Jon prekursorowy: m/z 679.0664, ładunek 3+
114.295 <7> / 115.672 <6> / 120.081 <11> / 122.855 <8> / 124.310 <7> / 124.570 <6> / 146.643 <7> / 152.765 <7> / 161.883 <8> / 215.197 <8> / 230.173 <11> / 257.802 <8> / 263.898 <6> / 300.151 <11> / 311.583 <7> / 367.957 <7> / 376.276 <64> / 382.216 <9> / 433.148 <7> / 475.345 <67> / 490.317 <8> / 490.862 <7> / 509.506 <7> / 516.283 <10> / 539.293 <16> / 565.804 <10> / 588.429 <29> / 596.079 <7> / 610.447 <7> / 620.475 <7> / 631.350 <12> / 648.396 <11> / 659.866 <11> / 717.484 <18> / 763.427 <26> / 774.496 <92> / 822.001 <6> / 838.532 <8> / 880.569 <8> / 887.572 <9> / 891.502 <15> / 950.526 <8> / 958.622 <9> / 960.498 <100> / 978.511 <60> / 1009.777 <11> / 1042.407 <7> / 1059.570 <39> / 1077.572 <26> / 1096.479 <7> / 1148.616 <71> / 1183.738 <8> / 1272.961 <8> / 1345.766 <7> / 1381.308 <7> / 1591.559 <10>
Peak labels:
* 120.081 = imm. F
* 230.173 = cleaved tag
* 376.276 = y1
* 475.345 = y2
* 490.317 = b2
* 588.429 = y3
* 648.396 = b4
* 717.484 = y4
* 763.427 = b5
* 774.496 = y5
* 887.572 = y6
* 958.622 = y7
* 960.498 = b7-18
* 978.511 = b7
* 1059.570 = b8-18
* 1077.572 = b8
* 1148.616 = b9
Sequence: [TMT6plex]-FISADQSVALGELVK[TMT6plex]
Probability: 0.99
Close rivals: none close
Elemental formula: C87[13C]8H157N19[15N]2O27 | Precursor mass error: +0.3 ppm | Intensity explained: 67% | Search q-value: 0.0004 | Species: Mus musculus | Precursor neutral mass: 2034.177 Da

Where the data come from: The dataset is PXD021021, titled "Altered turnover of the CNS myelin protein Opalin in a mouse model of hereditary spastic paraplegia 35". Sample: Mus musculus. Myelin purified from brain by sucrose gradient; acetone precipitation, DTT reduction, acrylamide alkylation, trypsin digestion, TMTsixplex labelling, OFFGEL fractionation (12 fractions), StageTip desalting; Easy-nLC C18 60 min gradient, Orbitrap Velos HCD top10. Experimental condition: material: brain myelin; mixed conditions: wild type and FA2H knockout at 6, 13 and 17 months. Protein digestion was performed with trypsin. Measurements were performed with LTQ Orbitrap Velos as the instrument. Fragment peaks have been charge-reduced to 1+ wherever their charge could be determined.